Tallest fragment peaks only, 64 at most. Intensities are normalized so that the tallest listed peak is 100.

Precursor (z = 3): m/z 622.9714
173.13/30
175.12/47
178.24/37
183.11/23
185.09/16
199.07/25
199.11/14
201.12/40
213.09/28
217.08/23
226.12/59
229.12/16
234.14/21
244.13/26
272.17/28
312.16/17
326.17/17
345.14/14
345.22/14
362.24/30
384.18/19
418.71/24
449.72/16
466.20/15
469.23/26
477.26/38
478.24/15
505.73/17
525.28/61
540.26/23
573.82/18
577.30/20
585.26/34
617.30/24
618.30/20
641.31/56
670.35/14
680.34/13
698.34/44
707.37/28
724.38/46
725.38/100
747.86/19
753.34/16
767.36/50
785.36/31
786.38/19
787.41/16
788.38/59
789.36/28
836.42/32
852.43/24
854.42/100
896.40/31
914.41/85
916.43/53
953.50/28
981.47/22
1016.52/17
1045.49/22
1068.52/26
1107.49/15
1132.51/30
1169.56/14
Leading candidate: (ac)-SDKPDLSEVETFDKSK
Assignment confidence: high, 99%
Mods: acetylation on the N-terminus; Theoretical neutral mass: 1865.8895 Da; Error: +1.6 ppm; Share of listed intensity explained: 55%; Bond coverage: 9 of 15; Precursor neutral mass: 1865.892 Da
Peak labels:
mz,ion
173.13,int. LS-CO
183.11,int. LS-H2O
185.09,int. PD-CO
201.12,int. LS
213.09,int. PD
217.08,a2
229.12,int. DL
234.14,y2
244.13,int. DK
326.17,int. PDL
362.24,y3
384.18,b7-H2O 2+
418.71,y7-H2O 2+
477.26,y8 2+
585.26,b5
617.30,p-NH3 3+
641.31,int. PDLSEV
680.34,b6-H2O
698.34,b6
707.37,y6-H2O
725.38,y6
747.86,y13 2+
753.34,b13 2+
767.36,b7-H2O
785.36,b7
836.42,y7-H2O
854.42,y7
896.40,b8-H2O
914.41,b8
953.50,y8
1169.56,y10

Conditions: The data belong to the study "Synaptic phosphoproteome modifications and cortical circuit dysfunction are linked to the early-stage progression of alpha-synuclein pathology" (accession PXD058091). The sample originates from Mus musculus. Experimental condition: strain: C57; material: sensorimotor cortex homogenate; treatment: alpha-synuclein preformed fibrils; time: 3 months post-injection; extract: phosphopeptide enrichment (PolyMAC). Digestion was done with trypsin. The measurements used Orbitrap Fusion Lumos as the mass spectrometer and HCD for fragmentation.